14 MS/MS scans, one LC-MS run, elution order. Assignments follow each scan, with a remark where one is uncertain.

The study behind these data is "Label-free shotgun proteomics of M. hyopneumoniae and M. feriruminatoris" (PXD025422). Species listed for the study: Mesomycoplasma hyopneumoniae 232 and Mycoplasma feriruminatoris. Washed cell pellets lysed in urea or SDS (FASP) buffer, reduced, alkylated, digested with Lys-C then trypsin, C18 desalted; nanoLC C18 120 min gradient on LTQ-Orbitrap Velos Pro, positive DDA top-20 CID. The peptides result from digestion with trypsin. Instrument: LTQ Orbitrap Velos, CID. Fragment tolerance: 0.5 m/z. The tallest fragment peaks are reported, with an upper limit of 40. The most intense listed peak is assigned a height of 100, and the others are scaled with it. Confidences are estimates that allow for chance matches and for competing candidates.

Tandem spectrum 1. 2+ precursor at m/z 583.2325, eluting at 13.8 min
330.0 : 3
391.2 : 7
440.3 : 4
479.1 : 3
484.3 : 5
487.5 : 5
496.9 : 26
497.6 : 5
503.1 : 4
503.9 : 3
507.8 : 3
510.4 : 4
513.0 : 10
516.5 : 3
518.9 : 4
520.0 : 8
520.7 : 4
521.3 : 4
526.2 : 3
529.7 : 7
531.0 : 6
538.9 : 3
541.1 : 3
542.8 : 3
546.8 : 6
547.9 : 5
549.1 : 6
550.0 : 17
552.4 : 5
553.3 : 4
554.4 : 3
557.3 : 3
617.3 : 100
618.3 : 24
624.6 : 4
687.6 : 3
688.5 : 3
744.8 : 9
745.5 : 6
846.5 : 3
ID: unidentified

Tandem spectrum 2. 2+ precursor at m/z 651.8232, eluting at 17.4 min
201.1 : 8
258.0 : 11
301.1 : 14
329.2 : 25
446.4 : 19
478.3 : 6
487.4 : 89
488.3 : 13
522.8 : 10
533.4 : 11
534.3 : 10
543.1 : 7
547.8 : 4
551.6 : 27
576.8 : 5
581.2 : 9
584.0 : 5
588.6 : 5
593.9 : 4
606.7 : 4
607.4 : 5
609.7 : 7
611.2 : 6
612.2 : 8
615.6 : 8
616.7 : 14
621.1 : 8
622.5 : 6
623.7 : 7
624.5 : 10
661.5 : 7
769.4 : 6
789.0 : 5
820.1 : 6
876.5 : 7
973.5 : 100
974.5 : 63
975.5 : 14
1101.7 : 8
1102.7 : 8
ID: no reliable match

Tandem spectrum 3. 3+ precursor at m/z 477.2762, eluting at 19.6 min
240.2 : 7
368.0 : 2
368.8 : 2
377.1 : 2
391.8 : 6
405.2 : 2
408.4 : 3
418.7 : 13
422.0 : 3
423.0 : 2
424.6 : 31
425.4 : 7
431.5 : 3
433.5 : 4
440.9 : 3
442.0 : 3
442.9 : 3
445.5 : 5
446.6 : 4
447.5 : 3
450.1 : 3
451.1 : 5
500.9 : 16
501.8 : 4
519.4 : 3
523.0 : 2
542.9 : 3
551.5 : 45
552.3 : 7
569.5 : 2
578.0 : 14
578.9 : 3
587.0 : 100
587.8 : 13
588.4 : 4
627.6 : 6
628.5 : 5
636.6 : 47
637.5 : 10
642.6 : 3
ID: GTVATGKVERGQVK
Conf.: 75%
Runners-up: other (25%)
What each peak is:
ion	m/z
y12-H2O 3+	418.7
y12 3+	424.6
y9 2+	500.9
y10 2+	551.5
y11-H2O 2+	578.0
y11 2+	587.0
y12 2+	636.6

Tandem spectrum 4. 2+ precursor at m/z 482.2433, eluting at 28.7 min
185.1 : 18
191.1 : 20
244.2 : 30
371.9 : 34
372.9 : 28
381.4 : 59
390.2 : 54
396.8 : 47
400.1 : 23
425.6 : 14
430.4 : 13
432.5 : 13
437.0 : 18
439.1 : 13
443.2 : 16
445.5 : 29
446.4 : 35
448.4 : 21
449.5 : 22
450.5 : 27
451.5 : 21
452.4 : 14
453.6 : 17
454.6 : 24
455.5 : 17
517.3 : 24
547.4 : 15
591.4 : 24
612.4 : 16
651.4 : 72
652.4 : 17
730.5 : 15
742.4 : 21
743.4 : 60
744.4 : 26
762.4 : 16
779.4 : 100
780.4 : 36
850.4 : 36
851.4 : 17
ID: IAQYDEPK
Conf.: 80%
Runners-up: other (20%)
What each peak is:
ion	m/z
b2	185.1
y2	244.2
y6 2+	390.2
b5	591.4
y5	651.4
y5 M+1	652.4
y6-NH3	762.4
y6	779.4
y6 M+1	780.4
y7	850.4
y7 M+1	851.4

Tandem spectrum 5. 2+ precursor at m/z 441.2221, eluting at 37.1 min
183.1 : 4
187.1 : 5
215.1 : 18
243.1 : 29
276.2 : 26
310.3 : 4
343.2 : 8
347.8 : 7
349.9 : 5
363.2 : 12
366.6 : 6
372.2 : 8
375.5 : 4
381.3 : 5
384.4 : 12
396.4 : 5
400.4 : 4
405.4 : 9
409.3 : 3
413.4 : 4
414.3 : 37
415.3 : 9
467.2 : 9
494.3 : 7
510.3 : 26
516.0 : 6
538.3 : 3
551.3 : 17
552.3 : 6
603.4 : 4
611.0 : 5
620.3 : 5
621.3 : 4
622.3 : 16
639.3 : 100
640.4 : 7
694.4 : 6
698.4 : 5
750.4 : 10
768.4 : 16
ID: IEEFSTR
Conf.: 85%
Runners-up: other (15%)
Cleavages seen: 5 of 6
From protein: Lipoprotein (mhp466, Q600I9)
Protein positions: 449-455
What each peak is:
ion	m/z
a2	215.1
b2	243.1
y2	276.2
y3	363.2
b3	372.2
y4	510.3
y5-NH3	622.3
y5	639.3
y5 M+1	640.4
y6-H2O	750.4
y6	768.4

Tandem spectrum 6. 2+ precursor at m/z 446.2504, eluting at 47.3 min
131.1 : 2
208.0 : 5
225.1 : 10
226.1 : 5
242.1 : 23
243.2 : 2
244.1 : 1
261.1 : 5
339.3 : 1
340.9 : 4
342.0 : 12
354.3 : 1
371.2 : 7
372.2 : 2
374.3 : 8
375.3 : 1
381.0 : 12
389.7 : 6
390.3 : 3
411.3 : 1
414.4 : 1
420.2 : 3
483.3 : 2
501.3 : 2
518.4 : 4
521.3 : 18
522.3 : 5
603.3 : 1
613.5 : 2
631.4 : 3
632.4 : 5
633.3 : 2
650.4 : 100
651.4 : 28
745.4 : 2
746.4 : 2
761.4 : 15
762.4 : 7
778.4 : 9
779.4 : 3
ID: LQEFLNK
Conf.: 95%
Cleavages seen: 6 of 6
From protein: Phosphoenolpyruvate-protein phosphotransferase (ptsI, Q600I5)
Protein positions: 255-261
What each peak is:
ion	m/z
b2-NH3	225.1
b2	242.1
y2	261.1
b3	371.2
b3 M+1	372.2
y3	374.3
y3 M+1	375.3
y6-H2O 2+	381.0
y6 2+	389.7
b4-NH3	501.3
b4	518.4
y4	521.3
y4 M+1	522.3
b5	631.4
y5-H2O	632.4
y5	650.4
y5 M+1	651.4
b6	745.4
y6-NH3	761.4
y6-NH3 M+1	762.4
y6	778.4
y6 M+1	779.4

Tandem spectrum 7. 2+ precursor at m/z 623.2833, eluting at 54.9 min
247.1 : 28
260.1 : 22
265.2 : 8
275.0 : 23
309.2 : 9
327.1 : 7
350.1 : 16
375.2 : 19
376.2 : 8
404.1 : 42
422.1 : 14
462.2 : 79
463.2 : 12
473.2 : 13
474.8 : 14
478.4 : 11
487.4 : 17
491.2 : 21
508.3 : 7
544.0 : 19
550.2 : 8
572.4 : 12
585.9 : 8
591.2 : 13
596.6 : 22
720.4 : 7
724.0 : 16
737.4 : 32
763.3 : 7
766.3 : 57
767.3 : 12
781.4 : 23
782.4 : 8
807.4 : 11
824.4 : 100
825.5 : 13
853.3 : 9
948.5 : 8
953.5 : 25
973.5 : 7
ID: EYESQFSDLK
Conf.: 95%
Cleavages seen: 6 of 9
From protein: Oligopeptide transport system permease protein (oppD, Q601N5)
Protein positions: 48-57
What each peak is:
ion	m/z
y2	260.1
a2	265.2
b2-H2O	275.0
y3	375.2
b3-H2O	404.1
b3	422.1
y4	462.2
y4 M+1	463.2
b4-H2O	491.2
y6-NH3	720.4
y6	737.4
b6-H2O	766.3
y7-NH3	807.4
y7	824.4
y7 M+1	825.5
b7-H2O	853.3
y8	953.5

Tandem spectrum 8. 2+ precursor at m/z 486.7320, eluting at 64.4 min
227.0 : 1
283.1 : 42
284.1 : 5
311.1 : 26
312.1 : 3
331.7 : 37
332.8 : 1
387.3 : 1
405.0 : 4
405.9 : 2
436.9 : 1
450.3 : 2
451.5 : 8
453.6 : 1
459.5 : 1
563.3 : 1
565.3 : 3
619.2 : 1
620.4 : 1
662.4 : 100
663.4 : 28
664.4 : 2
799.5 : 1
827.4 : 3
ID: YFPDFQR
Conf.: 75%
Runners-up: other (25%)
What each peak is:
ion	m/z
a2	283.1
b2	311.1
y5 2+	331.7
y3	450.3
y4	565.3
y5	662.4
y5 M+1	663.4

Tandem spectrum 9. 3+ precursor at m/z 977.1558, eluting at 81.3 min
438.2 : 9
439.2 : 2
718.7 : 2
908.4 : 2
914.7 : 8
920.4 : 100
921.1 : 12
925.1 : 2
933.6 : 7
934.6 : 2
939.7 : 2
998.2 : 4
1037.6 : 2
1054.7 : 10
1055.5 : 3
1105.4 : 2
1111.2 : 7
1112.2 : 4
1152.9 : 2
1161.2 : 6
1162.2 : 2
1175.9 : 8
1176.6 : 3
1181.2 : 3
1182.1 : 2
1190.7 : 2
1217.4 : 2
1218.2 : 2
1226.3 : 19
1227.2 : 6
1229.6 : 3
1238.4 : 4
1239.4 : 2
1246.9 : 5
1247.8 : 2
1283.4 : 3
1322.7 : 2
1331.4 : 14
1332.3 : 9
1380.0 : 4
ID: NGPPITEIIENNSDRELENNEIPPPK
Conf.: 90%
Cleavages seen: 10 of 25
From protein: ABC transporter domain-containing protein (mhp395, Q600Q9)
Protein positions: 203-228
What each peak is:
ion	m/z
y4	438.2
y4 M+1	439.2
y8	908.4
y24 3+	920.4
y17 2+	998.2
y9	1037.6
y18 2+	1054.7
y19 2+	1111.2
y20 2+	1175.9
b21-H2O 2+	1181.2
y21 2+	1226.3
b22 2+	1246.9
y23 2+	1331.4

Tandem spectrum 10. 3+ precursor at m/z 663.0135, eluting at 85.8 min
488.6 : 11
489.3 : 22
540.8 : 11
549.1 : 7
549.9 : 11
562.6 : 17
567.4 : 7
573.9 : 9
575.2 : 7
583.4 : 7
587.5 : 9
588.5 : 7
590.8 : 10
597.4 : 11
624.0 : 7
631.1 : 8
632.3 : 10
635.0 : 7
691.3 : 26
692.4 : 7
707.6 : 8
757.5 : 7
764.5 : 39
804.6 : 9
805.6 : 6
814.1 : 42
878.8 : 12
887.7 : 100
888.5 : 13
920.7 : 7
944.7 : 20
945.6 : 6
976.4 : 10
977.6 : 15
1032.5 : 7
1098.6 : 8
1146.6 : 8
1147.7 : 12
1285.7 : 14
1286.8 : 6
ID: VNFVNMHIGNGISLC(+57.02)AIK
Conf.: 99%
Cleavages seen: 9 of 17
From protein: Acetate kinase (ackA, Q600F0)
Protein positions: 199-216
What each peak is:
ion	m/z
y9 2+	488.6
b11-H2O 2+	583.4
y6	691.3
y13 2+	707.6
y14 2+	764.5
y7	804.6
y15 2+	814.1
y16 2+	887.7
y17 2+	944.7
y10	1032.5

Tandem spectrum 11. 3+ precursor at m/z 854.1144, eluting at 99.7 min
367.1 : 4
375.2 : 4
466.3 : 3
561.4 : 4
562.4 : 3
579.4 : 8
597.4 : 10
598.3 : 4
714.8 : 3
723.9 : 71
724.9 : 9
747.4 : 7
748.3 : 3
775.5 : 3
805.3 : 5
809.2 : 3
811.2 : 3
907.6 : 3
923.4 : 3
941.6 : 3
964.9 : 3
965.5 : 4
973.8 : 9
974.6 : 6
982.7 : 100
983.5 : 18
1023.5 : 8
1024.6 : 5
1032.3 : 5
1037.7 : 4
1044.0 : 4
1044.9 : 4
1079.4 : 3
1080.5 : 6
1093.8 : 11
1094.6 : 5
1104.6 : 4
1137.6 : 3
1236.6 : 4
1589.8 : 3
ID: LSSPLVPETINGDTIYIC(+57.02)LVNNK
Conf.: 90%
Cleavages seen: 7 of 22
From protein: Uncharacterized protein (mhp313, Q600Z0)
Protein positions: 255-277
What each peak is:
ion	m/z
b4-H2O	367.1
y3	375.2
b6-H2O	579.4
b6	597.4
b6 M+1	598.3
y6	747.4
y6 M+1	748.3
b17 2+	907.6
y17-H2O 2+	973.8
y17 2+	982.7
y8	1023.5
y8 M+1	1024.6
b10	1037.7
b19 2+	1044.0
b20 2+	1093.8
y20 2+	1137.6

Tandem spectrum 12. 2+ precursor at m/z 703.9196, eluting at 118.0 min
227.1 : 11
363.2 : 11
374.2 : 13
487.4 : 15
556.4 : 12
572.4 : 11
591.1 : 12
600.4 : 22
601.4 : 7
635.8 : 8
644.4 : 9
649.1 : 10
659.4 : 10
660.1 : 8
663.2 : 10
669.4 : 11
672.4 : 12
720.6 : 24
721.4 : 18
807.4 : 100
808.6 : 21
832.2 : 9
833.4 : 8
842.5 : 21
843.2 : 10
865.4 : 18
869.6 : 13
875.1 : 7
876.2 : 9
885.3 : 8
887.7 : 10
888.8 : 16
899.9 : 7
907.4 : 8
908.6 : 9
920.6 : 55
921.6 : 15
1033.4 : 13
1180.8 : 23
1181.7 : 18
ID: LIFLLSPLFTDK
Conf.: 95%
Cleavages seen: 6 of 11
From protein: Transmembrane protein (mhp404, Q600Q1)
Protein positions: 306-317
What each peak is:
ion	m/z
b2	227.1
y3	363.2
b3	374.2
b4	487.4
a5	572.4
y10 2+	591.1
b5	600.4
b5 M+1	601.4
b6-H2O	669.4
y6	720.6
y7	807.4
a8	869.6
y8	920.6
y8 M+1	921.6
y9	1033.4
y10	1180.8
y10 M+1	1181.7

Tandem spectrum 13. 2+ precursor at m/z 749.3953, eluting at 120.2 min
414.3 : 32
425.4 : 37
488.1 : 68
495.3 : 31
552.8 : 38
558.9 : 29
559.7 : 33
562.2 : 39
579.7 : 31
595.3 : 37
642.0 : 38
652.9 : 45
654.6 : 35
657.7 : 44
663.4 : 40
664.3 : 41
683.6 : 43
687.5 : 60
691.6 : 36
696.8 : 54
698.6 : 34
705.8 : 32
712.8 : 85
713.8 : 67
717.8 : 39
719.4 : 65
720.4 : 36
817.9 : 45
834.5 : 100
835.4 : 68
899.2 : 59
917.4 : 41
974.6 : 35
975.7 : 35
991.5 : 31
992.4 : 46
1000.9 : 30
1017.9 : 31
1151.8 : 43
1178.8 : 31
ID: no reliable match

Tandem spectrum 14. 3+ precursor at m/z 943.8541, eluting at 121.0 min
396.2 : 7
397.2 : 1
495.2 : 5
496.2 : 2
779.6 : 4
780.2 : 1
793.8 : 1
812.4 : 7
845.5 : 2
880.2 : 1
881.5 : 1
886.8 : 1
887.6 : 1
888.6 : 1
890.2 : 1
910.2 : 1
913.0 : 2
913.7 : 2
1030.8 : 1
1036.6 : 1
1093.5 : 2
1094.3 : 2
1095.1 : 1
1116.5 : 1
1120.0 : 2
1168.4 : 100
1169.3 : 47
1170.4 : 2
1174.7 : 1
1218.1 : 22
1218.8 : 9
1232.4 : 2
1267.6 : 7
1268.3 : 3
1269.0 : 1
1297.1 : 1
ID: not identified